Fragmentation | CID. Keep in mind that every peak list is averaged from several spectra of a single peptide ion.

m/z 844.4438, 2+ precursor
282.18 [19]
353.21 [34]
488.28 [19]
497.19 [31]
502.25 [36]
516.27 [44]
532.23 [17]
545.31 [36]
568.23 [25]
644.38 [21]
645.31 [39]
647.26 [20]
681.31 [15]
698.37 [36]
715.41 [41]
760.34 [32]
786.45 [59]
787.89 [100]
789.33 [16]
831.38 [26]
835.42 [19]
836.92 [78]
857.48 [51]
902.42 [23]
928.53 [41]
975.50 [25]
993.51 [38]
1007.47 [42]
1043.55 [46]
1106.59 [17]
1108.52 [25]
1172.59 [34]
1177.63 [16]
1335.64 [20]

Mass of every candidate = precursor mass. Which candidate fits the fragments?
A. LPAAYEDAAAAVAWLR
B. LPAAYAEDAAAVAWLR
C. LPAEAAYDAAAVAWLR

Candidate A.

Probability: 0.99
Assignments: y4 at 545.31, y5 at 644.38, y6 at 715.41, y7 at 786.45, y8 at 857.48, y9 at 928.53, y10 at 1043.55, y11 at 1172.59, y12 at 1335.64, y15^2 at 787.89, b3 at 282.18, b4 at 353.21, b5 at 516.27, b6 at 645.31, b7 at 760.34, b8 at 831.38, b9 at 902.42, a5 at 488.28, parent-18^2 at 835.42, internal-PAAYE at 532.23, internal-PAAYED at 647.26